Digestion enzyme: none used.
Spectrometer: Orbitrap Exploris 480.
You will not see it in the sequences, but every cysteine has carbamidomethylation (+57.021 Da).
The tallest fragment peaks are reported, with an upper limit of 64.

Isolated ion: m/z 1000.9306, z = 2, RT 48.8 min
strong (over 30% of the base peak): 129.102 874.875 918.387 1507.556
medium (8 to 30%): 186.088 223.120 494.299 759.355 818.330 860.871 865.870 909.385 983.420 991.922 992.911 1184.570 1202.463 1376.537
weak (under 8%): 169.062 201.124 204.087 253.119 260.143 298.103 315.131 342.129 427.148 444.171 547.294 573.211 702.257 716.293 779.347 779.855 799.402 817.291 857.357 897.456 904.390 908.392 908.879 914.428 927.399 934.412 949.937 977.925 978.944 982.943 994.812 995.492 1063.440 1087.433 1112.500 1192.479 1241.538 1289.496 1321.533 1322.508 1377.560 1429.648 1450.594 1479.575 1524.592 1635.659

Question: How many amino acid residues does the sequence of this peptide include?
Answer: Length: 17 residues.

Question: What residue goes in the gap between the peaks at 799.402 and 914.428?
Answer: With a residue mass of 115.027, aspartate (D) matches the gap of 115.026.

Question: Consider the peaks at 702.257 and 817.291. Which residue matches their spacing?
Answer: That is a gap of 115.034, so it matches aspartate (D) (residue mass 115.027).

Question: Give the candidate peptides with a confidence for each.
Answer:
  GQEEEEDNRDSSMKLSF (99%)

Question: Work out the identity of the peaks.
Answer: y2 (253.12), y4 (494.30), y7 (799.40), y8 (914.43), y10 (1184.57), y13++ (779.35), y15++ (908.39), b2 (186.09), b3 (315.13), b4 (444.17), b5 (573.21), b6 (702.26), b7 (817.29), b9 (1087.43), b10 (1202.46), b11 (1289.50), b12 (1376.54), b13 (1507.56), b14 (1635.66), b14++ (818.33), b15++ (874.88), b16++ (918.39), b2-NH3 (169.06), b3-NH3 (298.10), b4-NH3 (427.15), b15-H2O++ (865.87), b16-H2O++ (909.39), a13 (1479.58), precursor-H2O++ (991.92), internal LS (201.12), internal MK (260.14), y13++ 13C (779.86)

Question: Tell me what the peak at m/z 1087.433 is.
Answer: m/z 1087.433 is b9: the first 9 residues (GQEEEEDNR), charge 1+.